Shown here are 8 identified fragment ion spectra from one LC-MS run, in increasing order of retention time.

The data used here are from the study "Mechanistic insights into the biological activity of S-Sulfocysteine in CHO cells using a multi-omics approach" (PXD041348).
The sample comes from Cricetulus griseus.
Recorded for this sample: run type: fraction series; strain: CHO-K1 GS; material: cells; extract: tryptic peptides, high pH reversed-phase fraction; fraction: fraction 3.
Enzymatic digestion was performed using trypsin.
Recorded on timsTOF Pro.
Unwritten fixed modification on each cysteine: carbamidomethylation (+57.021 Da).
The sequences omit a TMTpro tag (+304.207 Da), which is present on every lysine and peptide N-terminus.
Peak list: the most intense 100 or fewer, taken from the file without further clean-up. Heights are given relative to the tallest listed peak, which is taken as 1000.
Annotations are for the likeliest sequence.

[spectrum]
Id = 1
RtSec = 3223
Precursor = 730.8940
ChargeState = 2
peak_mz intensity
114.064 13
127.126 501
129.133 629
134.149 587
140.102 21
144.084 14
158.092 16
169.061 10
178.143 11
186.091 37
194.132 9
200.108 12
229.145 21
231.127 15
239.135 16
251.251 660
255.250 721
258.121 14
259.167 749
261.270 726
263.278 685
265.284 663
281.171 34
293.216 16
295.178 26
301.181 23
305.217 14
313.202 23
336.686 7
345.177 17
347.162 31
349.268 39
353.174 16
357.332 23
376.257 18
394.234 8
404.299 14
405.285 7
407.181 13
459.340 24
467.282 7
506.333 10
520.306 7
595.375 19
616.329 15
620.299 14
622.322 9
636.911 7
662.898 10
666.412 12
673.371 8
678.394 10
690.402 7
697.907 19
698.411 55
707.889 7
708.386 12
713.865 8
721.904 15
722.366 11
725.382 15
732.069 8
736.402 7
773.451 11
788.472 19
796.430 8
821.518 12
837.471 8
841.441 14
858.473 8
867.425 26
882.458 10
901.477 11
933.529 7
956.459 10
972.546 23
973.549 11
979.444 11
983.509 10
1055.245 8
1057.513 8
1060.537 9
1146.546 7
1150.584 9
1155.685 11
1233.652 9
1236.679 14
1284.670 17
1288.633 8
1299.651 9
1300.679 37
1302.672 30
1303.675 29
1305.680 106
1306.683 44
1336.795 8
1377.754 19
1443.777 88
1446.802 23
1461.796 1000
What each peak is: 725.382: y3, 796.430: y4, 956.459: y5, 1057.513: y6, 736.402: b4, 721.904: p-H2O^2, 305.217: whole tag, 127.126: tag reporter, 129.133: tag reporter, 134.149: tag reporter
First choice: VTCANCK (confidence 90%)
Precursor mass error: -2.6 ppm; Share of listed intensity explained: 21%; Backbone bonds with an ion: 4 of 6; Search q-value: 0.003; Observed mass: 1459.773 Da

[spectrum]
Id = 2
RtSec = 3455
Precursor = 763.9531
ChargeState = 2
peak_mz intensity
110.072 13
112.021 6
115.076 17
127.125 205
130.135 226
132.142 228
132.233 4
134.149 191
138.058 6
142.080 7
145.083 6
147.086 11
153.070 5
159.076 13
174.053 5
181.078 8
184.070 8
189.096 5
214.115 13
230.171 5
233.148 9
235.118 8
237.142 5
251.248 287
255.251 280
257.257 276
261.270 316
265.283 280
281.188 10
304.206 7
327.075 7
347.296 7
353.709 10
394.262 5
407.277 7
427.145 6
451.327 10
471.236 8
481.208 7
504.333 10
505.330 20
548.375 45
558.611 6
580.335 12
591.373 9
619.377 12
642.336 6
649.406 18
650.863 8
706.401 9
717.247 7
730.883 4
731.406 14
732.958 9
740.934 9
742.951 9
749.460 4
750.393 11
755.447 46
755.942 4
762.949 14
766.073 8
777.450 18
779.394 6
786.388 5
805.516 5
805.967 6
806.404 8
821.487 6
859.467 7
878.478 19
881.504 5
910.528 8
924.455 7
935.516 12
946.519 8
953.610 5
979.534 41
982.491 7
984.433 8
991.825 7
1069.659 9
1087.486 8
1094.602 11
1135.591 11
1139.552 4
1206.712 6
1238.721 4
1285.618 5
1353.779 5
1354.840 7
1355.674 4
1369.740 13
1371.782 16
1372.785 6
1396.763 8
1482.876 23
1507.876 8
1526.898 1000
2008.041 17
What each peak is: 451.327: y1, 548.375: y2, 505.330: b2, 619.377: b3, 706.401: b4, 777.450: b5, 878.478: b6, 979.534: b7, 591.373: a3, 755.447: p-NH3^2, 1526.898: p, 127.125: tag reporter, 130.135: tag reporter, 132.142: tag reporter, 134.149: tag reporter, 755.942: p-NH3^2 M+1
First choice: TVNSATTPK (confidence 90%)
Precursor mass error: -2.9 ppm; Share of listed intensity explained: 50%; Backbone bonds with an ion: 7 of 8; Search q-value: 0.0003; Observed mass: 1525.892 Da

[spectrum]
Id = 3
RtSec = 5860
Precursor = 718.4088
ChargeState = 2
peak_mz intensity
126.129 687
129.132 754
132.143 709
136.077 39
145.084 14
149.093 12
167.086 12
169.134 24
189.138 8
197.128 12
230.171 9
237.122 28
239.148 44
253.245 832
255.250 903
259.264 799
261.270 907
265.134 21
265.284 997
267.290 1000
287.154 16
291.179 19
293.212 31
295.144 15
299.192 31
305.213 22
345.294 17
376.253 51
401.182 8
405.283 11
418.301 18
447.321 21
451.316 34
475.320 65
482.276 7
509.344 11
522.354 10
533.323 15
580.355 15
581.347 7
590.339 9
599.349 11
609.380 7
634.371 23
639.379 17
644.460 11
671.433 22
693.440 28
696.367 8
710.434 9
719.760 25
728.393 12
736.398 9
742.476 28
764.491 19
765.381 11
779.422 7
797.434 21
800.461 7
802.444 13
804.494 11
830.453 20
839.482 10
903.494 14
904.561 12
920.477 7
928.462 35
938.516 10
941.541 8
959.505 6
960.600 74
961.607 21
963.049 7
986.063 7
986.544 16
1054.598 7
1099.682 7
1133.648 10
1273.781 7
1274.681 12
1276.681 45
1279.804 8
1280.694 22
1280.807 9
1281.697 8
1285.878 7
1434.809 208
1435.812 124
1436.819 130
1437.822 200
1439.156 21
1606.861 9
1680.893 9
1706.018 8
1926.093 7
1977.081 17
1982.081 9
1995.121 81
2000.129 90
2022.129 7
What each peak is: 451.316: y1, 639.379: y3, 802.444: y4, 903.494: y5, 418.301: b1, 533.323: b2, 634.371: b3, 797.434: b4, 779.422: b4-H2O, 1435.812: p, 136.077: Y immonium, 305.213: whole tag, 126.129: tag reporter, 129.132: tag reporter, 132.143: tag reporter, 1436.819: p M+1, 1437.822: p M+2
First choice: LDTYMGK (confidence 90%)
Precursor mass error: -0.5 ppm; Share of listed intensity explained: 29%; Backbone bonds with an ion: 5 of 6; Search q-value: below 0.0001; Observed mass: 1434.803 Da

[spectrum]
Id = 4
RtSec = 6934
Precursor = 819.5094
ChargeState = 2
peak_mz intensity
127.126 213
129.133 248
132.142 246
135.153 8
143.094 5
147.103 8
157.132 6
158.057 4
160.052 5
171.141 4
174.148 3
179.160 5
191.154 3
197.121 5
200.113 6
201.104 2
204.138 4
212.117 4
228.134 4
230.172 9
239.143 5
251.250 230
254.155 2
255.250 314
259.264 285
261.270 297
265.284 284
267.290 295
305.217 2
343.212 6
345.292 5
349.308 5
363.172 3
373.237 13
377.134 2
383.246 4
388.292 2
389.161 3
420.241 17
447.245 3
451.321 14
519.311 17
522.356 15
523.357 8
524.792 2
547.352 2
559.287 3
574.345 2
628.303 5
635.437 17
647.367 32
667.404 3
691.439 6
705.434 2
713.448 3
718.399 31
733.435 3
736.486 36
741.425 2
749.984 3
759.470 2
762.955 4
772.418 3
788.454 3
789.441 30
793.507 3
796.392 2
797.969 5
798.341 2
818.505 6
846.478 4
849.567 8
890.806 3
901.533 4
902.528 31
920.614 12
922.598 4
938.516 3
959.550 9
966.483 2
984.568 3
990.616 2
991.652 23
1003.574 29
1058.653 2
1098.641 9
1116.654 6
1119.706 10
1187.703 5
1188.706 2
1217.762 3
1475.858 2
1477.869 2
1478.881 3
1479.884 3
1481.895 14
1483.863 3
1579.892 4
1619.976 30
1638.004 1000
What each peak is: 451.321: y1, 522.356: y2, 635.437: y3, 736.486: y4, 849.567: y5, 920.614: y6, 991.652: y7, 1119.706: y8, 420.241: b1, 519.311: b2, 647.367: b3, 718.399: b4, 789.441: b5, 902.528: b6, 1003.574: b7, 1116.654: b8, 1187.703: b9, 772.418: b5-NH3, 1098.641: b8-H2O, 1638.004: p, 127.126: tag reporter, 129.133: tag reporter, 132.142: tag reporter, 135.153: tag reporter, 523.357: y2 M+1, 1188.706: b9 M+1
First choice: DVQAALTLAK (confidence 90%)
Precursor mass error: +2.0 ppm; Share of listed intensity explained: 51%; Backbone bonds with an ion: 9 of 9; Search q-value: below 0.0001; Observed mass: 1637.004 Da

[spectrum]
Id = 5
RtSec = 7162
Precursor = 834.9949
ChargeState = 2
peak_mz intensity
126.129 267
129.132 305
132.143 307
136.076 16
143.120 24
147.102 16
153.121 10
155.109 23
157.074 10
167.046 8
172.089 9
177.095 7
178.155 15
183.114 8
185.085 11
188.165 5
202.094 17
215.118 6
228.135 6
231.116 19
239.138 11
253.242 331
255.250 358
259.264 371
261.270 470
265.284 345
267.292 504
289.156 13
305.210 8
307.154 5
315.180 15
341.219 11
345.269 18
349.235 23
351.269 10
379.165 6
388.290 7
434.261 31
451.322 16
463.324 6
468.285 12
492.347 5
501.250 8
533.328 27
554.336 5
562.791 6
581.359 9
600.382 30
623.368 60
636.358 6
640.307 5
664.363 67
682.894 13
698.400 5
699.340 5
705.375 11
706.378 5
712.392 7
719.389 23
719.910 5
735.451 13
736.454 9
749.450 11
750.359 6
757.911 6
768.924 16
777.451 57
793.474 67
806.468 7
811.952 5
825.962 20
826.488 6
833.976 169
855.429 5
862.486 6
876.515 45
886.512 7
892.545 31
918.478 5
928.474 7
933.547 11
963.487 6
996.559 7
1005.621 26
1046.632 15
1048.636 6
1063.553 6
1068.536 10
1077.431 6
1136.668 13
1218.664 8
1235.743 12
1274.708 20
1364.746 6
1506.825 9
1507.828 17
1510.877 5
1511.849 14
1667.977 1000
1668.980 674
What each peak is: 451.322: y1, 623.368: y3, 793.474: y5, 892.545: y6, 1005.621: y7, 1136.668: y8, 1235.743: y9, 434.261: b1, 533.328: b2, 664.363: b3, 777.451: b4, 876.515: b5, 933.547: b6, 1046.632: b7, 1218.664: b9, 826.488: p-NH3^2, 1668.980: p, 126.129: tag reporter, 129.132: tag reporter, 132.143: tag reporter
First choice: EVMIVGIGDK (confidence 90%)
Precursor mass error: -1.5 ppm; Share of listed intensity explained: 32%; Backbone bonds with an ion: 8 of 9; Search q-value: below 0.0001; Protein match: ATP synthase subunit gamma (LOC100760824, G3GR61); Observed mass: 1667.975 Da

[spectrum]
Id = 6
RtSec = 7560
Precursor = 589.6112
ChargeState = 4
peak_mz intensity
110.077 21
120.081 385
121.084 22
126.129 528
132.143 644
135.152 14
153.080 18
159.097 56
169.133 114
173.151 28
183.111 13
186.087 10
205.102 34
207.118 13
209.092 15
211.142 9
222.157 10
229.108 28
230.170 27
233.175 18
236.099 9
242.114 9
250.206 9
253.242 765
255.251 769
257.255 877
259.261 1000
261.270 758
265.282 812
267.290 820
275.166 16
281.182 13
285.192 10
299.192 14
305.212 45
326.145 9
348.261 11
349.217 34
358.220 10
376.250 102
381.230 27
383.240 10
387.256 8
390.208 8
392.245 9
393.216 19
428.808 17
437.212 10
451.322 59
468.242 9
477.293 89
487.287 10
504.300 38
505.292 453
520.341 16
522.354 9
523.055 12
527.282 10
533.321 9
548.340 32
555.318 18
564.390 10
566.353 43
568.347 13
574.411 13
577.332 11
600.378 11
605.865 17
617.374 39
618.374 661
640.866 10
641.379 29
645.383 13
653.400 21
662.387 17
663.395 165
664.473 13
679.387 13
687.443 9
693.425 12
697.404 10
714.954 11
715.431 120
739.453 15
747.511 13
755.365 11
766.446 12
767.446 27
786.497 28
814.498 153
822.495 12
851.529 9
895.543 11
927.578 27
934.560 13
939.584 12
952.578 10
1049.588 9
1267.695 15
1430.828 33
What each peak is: 451.322: y1, 566.353: y2, 663.395: y3, 605.865: y5^2, 641.379: y6^2, 376.250: b1, 505.292: b2, 618.374: b3, 715.431: b4, 814.498: b5, 927.578: b6, 895.543: b11^2, 548.340: y2-H2O, 275.166: y2-NH3^2, 645.383: y3-H2O, 487.287: b2-H2O, 348.261: a1, 477.293: a2, 786.497: a5, 120.081: F immonium, 305.212: whole tag, 126.129: tag reporter, 132.143: tag reporter, 135.152: tag reporter, 121.084: F immonium M+1
First choice: AELPVIFADKPDK (confidence 99%)
Precursor mass error: +5.3 ppm; Share of listed intensity explained: 35%; Backbone bonds with an ion: 11 of 12; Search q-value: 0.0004; Observed mass: 2354.416 Da

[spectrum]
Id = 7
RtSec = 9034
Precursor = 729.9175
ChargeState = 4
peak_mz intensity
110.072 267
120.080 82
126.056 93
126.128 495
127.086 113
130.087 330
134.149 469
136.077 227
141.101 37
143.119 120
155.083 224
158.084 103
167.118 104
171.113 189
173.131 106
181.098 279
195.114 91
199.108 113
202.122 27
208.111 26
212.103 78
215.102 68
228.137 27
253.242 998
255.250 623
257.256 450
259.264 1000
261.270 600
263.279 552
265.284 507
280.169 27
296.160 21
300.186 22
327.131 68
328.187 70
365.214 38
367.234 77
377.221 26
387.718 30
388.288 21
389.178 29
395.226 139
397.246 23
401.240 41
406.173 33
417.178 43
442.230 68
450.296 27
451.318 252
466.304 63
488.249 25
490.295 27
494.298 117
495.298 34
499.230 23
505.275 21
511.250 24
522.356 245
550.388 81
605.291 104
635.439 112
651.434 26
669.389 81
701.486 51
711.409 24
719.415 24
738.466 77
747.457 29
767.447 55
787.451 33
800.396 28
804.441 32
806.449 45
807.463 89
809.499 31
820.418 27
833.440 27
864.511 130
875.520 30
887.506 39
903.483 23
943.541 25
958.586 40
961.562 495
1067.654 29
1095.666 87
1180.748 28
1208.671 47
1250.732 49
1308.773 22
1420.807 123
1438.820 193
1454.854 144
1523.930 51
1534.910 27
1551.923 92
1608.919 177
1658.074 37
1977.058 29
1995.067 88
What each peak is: 451.318: y1, 550.388: y2, 651.434: y3, 738.466: y4, 809.499: y5, 701.486: b4, 958.586: b6, 669.389: b9^2, 1438.820: b10, 1608.919: b12, 1995.067: b16, 1420.807: b10-H2O, 767.447: b11-H2O^2, 1977.058: b16-H2O, 110.072: H immonium, 126.128: tag reporter, 134.149: tag reporter
First choice: LAVLQEHLETLGPSSDLASTVK (confidence 99%)
Precursor mass error: -1.9 ppm; Share of listed intensity explained: 19%; Backbone bonds with an ion: 11 of 21; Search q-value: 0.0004; Protein match: Cytoskeleton-associated protein 4 (I79_017443, G3I220); Observed mass: 2915.641 Da

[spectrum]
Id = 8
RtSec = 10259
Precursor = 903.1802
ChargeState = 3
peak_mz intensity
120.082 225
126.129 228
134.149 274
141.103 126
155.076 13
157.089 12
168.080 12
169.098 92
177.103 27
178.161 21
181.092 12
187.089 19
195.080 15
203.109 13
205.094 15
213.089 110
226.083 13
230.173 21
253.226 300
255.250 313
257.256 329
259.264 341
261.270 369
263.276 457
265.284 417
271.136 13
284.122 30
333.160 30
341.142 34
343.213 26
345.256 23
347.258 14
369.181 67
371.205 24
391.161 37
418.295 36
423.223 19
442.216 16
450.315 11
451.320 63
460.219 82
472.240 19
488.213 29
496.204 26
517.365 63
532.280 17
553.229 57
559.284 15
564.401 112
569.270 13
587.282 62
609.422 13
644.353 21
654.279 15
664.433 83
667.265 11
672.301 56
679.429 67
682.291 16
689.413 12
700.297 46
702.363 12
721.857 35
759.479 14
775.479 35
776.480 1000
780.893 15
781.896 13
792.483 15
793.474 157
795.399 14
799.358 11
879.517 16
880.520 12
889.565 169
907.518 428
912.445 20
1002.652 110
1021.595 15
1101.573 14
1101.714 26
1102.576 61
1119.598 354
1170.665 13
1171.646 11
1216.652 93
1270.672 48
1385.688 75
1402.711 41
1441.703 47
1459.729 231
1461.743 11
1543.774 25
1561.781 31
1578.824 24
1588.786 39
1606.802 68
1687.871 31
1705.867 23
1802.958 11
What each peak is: 451.320: y1, 564.401: y2, 679.429: y3, 776.480: y4, 889.565: y5, 1002.652: y6, 1101.714: y7, 418.295: b1, 517.365: b2, 664.433: b3, 793.474: b4, 907.518: b5, 1119.598: b7, 1216.652: b8, 1402.711: b10, 1459.729: b11, 1606.802: b12, 1705.867: b13, 1102.576: b7-NH3, 1385.688: b10-NH3, 1588.786: b12-H2O, 1687.871: b13-H2O, 879.517: a5, 141.103: internal-PA-CO, 169.098: internal-PA, 284.122: internal-DPA, 341.142: internal-ENP, 391.161: internal-FEN, 488.213: internal-FENP, 496.204: internal-PDPAD, 587.282: internal-PADGFV, 120.082: F immonium, 126.129: tag reporter, 134.149: tag reporter, 880.520: a5 M+1
First choice: IVFENPDPADGFVLIPDLK (confidence 99%)
Precursor mass error: +2.1 ppm; Share of listed intensity explained: 54%; Backbone bonds with an ion: 16 of 18; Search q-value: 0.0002; Protein match: m7GpppX diphosphatase (Dcps, G3HFJ1); Observed mass: 2706.519 Da